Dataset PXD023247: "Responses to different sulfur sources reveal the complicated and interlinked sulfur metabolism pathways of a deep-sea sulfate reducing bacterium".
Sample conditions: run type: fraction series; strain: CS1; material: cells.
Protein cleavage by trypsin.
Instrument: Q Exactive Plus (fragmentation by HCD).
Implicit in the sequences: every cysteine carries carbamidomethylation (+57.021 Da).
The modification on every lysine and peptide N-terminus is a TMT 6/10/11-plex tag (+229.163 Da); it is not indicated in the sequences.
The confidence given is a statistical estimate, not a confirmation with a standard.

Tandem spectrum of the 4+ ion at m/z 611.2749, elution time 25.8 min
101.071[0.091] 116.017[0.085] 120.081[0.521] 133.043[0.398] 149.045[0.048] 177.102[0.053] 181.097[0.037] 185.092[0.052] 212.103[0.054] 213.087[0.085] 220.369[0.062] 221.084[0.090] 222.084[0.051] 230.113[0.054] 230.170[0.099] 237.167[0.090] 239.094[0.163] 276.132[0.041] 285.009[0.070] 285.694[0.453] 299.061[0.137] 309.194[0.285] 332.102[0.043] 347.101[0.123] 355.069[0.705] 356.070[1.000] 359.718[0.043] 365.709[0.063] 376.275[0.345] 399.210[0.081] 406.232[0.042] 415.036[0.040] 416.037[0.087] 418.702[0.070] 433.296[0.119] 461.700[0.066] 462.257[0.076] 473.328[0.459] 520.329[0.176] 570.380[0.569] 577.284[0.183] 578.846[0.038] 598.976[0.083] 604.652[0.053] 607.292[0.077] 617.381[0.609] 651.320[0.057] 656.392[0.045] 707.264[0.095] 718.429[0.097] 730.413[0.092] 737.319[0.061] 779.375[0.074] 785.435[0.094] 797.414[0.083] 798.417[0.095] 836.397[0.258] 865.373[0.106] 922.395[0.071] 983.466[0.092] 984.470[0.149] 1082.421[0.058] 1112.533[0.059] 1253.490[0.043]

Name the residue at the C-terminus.
Lysine, written K.

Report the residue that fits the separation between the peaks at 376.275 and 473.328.
Here the gap is 97.053, a match for proline (P) with its residue mass of 97.053.

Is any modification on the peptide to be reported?
Negative.

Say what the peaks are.
mz,ion
376.28,y1 +K
473.33,y2 +P
237.17,y2²⁺
570.38,y3 +P
285.69,y3²⁺
730.41,y4 +C
365.71,y4²⁺
462.26,b2 +TM
577.28,b3 +D
737.32,b4 +C
865.37,b5 +Q
922.40,b6 +G
1082.42,b7 +C
1253.49,b9 +GN
332.10,int(CGN)
347.10,int(CAD)
101.07,immonium Q
133.04,immonium C(cam)
230.17,intact tag

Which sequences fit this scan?
TMDCQGCGNCADICPPK
Posterior probability: 0.99
Other possibilities: none close

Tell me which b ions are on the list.
b2, b3, b4, b5, b6, b7 and b9.

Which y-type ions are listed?
y1, y2, y3 and y4.